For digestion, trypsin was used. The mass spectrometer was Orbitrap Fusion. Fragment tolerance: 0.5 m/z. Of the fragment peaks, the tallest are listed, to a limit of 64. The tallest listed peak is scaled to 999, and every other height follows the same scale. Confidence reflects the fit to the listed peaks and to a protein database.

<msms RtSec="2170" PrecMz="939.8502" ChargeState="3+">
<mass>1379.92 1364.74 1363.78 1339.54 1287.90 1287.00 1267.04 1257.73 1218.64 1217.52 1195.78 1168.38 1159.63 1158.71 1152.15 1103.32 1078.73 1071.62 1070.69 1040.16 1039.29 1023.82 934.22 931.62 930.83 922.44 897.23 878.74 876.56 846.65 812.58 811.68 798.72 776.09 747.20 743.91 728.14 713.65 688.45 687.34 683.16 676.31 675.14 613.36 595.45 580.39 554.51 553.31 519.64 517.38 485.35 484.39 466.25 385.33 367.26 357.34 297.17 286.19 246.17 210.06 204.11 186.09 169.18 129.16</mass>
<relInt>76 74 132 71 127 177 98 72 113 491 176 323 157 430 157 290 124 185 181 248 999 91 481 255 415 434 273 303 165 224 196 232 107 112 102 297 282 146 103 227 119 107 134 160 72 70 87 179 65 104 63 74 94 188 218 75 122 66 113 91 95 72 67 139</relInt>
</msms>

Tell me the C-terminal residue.
That is lysine (K).

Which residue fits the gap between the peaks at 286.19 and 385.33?
The gap comes to 99.14. The residue that fits is valine (V), residue mass 99.07.

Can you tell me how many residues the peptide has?
A total of 27 residues.

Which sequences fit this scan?
ALTVVEKPVEEPAPAKPASASLDRDVK (0.99)

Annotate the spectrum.
129.16  y1-H2O
246.17  y2
286.19  b3
357.34  a4
367.26  b4-H2O
385.33  b4
466.25  b5-H2O
484.39  b5
517.38  y4
595.45  b6-H2O
613.36  b6
713.65  a7
728.14  y14 2+
876.56  y17 2+
878.74  y25 3+
934.22  p-H2O 3+
1039.29  y20 2+
1103.32  y21 2+
1158.71  y11
1159.63  y11 isotope
1195.78  b11
1217.52  y23 2+
1257.73  y24-H2O 2+
1267.04  y24 2+
1287.00  b25 2+ or y12
1363.78  b13
1364.74  b13 isotope